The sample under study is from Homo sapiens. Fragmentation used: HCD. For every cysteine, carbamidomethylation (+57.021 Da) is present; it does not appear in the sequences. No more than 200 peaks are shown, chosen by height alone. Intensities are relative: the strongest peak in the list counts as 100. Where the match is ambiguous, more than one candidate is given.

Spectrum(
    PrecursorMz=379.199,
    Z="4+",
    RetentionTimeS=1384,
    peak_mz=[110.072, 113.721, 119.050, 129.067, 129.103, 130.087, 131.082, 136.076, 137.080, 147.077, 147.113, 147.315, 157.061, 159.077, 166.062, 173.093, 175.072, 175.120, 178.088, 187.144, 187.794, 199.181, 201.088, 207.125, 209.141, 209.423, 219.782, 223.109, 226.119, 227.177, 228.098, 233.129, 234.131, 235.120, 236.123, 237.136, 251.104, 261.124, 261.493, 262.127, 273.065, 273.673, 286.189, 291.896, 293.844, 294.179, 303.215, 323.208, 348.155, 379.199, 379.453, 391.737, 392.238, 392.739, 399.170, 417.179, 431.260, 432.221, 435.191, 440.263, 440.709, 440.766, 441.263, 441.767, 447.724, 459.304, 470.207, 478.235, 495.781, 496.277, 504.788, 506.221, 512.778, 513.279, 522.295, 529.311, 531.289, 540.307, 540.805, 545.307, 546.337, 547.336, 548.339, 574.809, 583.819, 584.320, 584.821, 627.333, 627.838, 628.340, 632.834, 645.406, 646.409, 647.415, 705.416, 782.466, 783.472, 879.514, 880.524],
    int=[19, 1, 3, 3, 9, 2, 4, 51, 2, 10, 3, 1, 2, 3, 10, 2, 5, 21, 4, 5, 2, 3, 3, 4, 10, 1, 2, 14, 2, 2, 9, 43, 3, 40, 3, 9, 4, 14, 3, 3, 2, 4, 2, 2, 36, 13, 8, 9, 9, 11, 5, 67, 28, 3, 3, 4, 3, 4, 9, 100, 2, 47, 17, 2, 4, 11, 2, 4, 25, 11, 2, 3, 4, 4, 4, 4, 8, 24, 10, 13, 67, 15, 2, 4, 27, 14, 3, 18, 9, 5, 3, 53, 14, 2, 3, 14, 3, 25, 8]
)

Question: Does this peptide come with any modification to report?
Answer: Modifications to report: none.

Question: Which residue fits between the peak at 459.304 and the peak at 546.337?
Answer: Here the gap is 87.033, a match for serine (S) with its residue mass of 87.032.

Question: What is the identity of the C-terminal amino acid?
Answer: Arginine [R].

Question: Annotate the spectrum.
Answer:
- 175.120: y1 +R
- 303.215: y2 +K
- 459.304: y4 +GV
- 546.337: y5 +S
- 273.673: y5++
- 645.406: y6 +V
- 323.208: y6++
- 782.466: y7 +H
- 391.737: y7++
- 261.493: y7+++
- 879.514: y8 +P
- 440.263: y8++
- 293.844: y8+++
- 504.788: y9++ +E
- 540.307: y10++ +A
- 583.819: y11++ +S
- 627.333: y12++ +S
- 261.124: b2 +PY
- 348.155: b3 +S
- 435.191: b4 +S
- 506.221: b5 +A
- 286.189: y2-NH3
- 529.311: y5-NH3
- 431.260: y8-H2O++
- 495.781: y9-H2O++
- 574.809: y11-H2O++
- 417.179: b4-H2O
- 233.129: a2
- 379.199: precursor++++
- 131.082: internal SA-CO
- 147.077: internal SS-CO
- 157.061: internal SS-H2O
- 159.077: internal SA
- 173.093: internal AE-CO
- 175.072: internal SS
- 201.088: internal AE
- 207.125: internal PH-CO
- 209.141: internal HV-CO
- 223.109: internal YS-CO
- 235.120: internal PH
- 237.136: internal HV
- 251.104: internal YS
- 110.072: immonium H
- 136.076: immonium Y
- 137.080: immonium Y M+1
- 234.131: a2 M+1
- 236.123: internal PH M+1
- 262.127: b2 M+1
- 294.179: y8+++ M+1
- 379.453: precursor++++ M+1
- 392.238: y7++ M+1
- 392.739: y7++ M+2
- 440.766: y8++ M+1
- 441.263: y8++ M+2
- 441.767: y8++ M+3
- 496.277: y9-H2O++ M+1
- 540.805: y10++ M+1
- 547.336: y5 M+1
- 548.339: y5 M+2
- 584.320: y11++ M+1
- 584.821: y11++ M+2
- 627.838: y12++ M+1
- 628.340: y12++ M+2
- 646.409: y6 M+1
- 647.415: y6 M+2
- 783.472: y7 M+1
- 880.524: y8 M+1

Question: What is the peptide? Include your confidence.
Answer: PYSSAEPHVSGVKR
ID confidence: 0.99